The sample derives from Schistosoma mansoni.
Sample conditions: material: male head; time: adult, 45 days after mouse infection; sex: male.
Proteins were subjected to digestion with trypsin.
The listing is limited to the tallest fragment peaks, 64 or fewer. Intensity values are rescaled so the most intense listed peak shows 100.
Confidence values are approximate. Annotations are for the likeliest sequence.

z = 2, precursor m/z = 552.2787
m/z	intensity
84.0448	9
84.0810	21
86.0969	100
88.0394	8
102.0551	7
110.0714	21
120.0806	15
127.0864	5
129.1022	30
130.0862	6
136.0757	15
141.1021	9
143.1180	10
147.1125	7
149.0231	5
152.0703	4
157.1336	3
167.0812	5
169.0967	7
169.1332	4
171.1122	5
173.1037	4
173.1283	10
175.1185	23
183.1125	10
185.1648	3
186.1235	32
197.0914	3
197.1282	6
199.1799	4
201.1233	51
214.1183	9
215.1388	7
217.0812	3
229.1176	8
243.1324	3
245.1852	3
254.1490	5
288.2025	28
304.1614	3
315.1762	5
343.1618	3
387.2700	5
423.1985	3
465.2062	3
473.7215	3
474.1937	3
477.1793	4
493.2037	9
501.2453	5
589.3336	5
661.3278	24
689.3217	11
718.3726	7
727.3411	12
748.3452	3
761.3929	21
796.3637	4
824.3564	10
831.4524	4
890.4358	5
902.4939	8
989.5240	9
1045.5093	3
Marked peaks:
y1 +R: 175.1185
y2 +I: 288.2025
y6: 761.3929
y7 +E: 890.4358
b2 +NV: 214.1183
b3 +E: 343.1618
b2-NH3: 197.0914
a2: 186.1235
immonium E-H2O: 84.0448
immonium L/I: 86.0969
immonium D: 88.0394
immonium E: 102.0551
immonium F: 120.0806
Interpretation: NVEPNFDIR
ID confidence: 99%
Next best: none
Elemental formula: C48H74N14O16 | Theoretical neutral mass: 1102.5407 Da | Error: +1.9 ppm | Intensity explained: 39% | Cleavages seen: 4 of 8 | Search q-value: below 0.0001 | Measured neutral mass: 1102.543 Da | Order not fixed by the main ion series: N1-V2, P4-D7